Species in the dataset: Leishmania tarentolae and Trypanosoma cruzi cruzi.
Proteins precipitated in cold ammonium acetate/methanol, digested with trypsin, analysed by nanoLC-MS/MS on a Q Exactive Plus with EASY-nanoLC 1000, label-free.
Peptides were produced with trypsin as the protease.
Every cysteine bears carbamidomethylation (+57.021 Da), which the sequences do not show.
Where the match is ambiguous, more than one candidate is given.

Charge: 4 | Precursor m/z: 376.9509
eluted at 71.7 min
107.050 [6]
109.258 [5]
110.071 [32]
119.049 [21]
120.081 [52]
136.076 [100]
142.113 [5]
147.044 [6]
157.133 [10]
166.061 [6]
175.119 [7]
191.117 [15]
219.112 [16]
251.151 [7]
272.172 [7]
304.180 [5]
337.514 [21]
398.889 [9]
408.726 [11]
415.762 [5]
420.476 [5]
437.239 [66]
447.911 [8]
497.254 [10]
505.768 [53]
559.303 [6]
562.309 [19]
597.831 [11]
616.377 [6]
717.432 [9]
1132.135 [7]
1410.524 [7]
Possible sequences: {"YFALHGPQYRPR": "99%"}
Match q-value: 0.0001 | Measured neutral mass: 1503.774 Da | Residues the ladder does not order: P7-R10
Interpreted peaks:
m/z 136.076: imm(Y)
m/z 437.239: y7++
m/z 505.768: y8++
m/z 120.081: imm(F)
m/z 110.071: imm(H)
m/z 337.514: y8+++
m/z 562.309: y9++
m/z 219.112: internal-FA
m/z 191.117: internal-FA-CO
m/z 597.831: y10++
m/z 408.726: y6++
m/z 497.254: y8-NH3++
m/z 398.889: y10+++
m/z 447.911: y11+++
m/z 251.151: internal-LH
m/z 272.172: y2
m/z 175.119: y1